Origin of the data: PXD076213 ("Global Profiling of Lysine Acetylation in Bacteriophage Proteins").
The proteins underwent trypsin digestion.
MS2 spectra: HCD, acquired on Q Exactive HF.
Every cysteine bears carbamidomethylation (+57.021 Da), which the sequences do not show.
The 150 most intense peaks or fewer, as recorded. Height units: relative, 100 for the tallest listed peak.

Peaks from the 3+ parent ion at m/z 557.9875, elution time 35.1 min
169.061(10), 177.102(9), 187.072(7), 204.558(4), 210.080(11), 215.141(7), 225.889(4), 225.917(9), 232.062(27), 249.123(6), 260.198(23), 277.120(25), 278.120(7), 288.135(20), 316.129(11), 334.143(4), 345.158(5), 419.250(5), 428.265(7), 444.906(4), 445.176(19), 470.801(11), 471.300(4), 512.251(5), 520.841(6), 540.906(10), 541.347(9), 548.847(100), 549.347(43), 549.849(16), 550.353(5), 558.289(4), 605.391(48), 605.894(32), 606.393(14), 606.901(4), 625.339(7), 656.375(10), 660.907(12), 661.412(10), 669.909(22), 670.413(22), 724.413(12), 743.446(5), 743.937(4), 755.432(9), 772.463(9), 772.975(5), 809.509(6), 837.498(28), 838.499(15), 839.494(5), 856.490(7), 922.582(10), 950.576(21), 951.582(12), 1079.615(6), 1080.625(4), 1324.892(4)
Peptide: EGFELGVSRPQVIIK
Probability: 90%
Monoisotopic mass: 1670.9356 Da
Precursor error: +3.1 ppm
Matched intensity: 59%
Residues whose order the peaks leave open: E1-G2, G6-V7, S8-I13, I14-K15
Assignments:
* 548.847 = y10++
* 605.391 = y11++
* 549.347 = y10++ isotope
* 605.894 = y11++ isotope
* 277.120 = int(FE)
* 260.198 = y2+
* 669.909 = y12++
* 670.413 = y12++ isotope
* 445.176 = b4-H2O+
* 549.849 = y10++ 2nd isotope
* 606.393 = y11++ 2nd isotope
* 660.907 = y12-H2O++
* 316.129 = b3-H2O+
* 470.801 = y8++
* 169.061 = b2-H2O+
* 922.582 = y8-H2O+
* 661.412 = y12-H2O++ isotope
* 187.072 = b2+
* 249.123 = int(FE-CO)
* 550.353 = y10++ 3rd isotope
* 743.446 = y13++
* 334.143 = b3+
* 471.300 = y8++ isotope
* 606.901 = y11++ 3rd isotope